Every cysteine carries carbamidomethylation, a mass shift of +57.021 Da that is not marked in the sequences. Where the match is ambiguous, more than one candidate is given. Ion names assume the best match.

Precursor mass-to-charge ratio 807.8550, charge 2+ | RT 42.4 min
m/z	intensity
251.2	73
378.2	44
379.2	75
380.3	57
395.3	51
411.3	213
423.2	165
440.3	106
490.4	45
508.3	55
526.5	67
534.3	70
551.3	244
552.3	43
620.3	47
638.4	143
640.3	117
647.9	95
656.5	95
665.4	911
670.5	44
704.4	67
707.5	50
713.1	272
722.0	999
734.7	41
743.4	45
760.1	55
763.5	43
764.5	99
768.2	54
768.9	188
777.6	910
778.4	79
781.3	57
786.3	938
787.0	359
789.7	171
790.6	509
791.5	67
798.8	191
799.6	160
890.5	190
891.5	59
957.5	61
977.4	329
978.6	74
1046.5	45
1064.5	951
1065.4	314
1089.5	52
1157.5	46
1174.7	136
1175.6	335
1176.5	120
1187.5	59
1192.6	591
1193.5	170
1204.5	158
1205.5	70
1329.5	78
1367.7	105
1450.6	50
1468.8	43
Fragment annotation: 411.3 (y3 +YTK), 526.5 (y4 +D), 640.3 (y5 +N), 890.5 (y7 +SY), 977.4 (y8 +S), 1064.5 (y9 +S), 1192.6 (y10 +Q), 1329.5 (y11 +H), 665.4 (y11²⁺), 722.0 (y12²⁺ +L), 423.2 (b3 +(+43.01)-ELH), 551.3 (b4 +Q), 638.4 (b5 +S), 1089.5 (b9), 1204.5 (b10 +D), 1367.7 (b11 +Y), 508.3 (y4-H2O), 786.3 (y6-NH3), 1046.5 (y9-H2O), 656.5 (y11-H2O²⁺), 713.1 (y12-H2O²⁺), 534.3 (b4-NH3), 620.3 (b5-H2O), 957.5 (b8-H2O), 1187.5 (b10-NH3), 1450.6 (b12-H2O), 395.3 (a3), 798.8 (precursor-H2O²⁺), 552.3 (b4 isotope), 891.5 (y7 isotope), 1065.4 (y9 isotope), 1193.5 (y10 isotope), 1205.5 (b10 isotope)
Ranked matches:
  (+43.01)-ELHQSSSYNDYTK, probability 85%
Modifications: carbamylation on the N-terminus | Molecular formula: C68H99N19O27 | Precursor mass error: -0.2 ppm | Backbone bonds with an ion: 10 of 12 | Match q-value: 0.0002 | Protein: Uncharacterized membrane protein YvbJ (yvbJ, O32247) | Protein's organism: Bacillus subtilis | Observed mass: 1613.695 Da

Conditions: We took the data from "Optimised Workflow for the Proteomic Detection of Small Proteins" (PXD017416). The material is from Bacillus subtilis subsp. subtilis str. 168. Proteolysis was carried out with trypsin. Fragmentation: CID. Low-resolution MS/MS; allow 0.5 m/z on fragment masses.